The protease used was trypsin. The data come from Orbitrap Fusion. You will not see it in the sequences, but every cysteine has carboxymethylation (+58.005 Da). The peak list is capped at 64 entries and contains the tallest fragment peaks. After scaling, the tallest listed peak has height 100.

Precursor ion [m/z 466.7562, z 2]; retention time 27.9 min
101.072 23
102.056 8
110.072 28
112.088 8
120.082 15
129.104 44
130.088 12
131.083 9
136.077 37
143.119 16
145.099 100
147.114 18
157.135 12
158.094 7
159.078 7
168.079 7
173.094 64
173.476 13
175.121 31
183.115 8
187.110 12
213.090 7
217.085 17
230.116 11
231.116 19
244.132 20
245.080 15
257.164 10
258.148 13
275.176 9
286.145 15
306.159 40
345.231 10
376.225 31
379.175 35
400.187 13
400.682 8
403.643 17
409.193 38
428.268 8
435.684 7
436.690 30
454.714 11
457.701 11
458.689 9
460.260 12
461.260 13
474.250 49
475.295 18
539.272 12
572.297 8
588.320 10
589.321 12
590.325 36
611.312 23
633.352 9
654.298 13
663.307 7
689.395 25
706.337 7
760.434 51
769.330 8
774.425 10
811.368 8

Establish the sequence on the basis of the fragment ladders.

The precursor m/z of 466.7562 at charge 2+ translates to a neutral mass of 931.498 Da.

Reading the y ions from the C-terminus, with water plus a proton (19.018) as the start:
y1 147.114: +128.096 = K
y2 275.176: +128.062 = Q
y3 376.225: +101.049 = T
y4 475.295: +99.070 = V
y5 590.325: +115.030 = D
y6 689.395: +99.070 = V
y7 760.434: +71.039 = A
Intact peptide (MH+) less the final y ion: 172.07 = a mass that would fit A + T

With a proton (1.007) as the starting point, the b ladder from the N-terminus reads:
b2 173.094: +172.087 = a mass that would fit A + T
b3 244.132: +71.038 = A

Combined: (172.087 Da)AVDVTQK. These steps give only the mass of each gap.

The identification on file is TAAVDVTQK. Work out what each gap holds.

- TA: calculated 172.085, observed 172.087
Peptide mass: 931.497 Da (calculated).

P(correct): 0.99
Explained peaks:
- 145.099: a2
- 173.094: b2
- 760.434: y7
- 129.104: y1-H2O
- 590.325: y5
- 376.225: y3
- 689.395: y6
- 101.072: imm(Q)
- 244.132: b3
- 475.295: y4
- 147.114: y1
- 286.145: internal AVD
- 258.148: y2-NH3
- 130.088: y1-NH3
- 257.164: y2-H2O
- 275.176: y2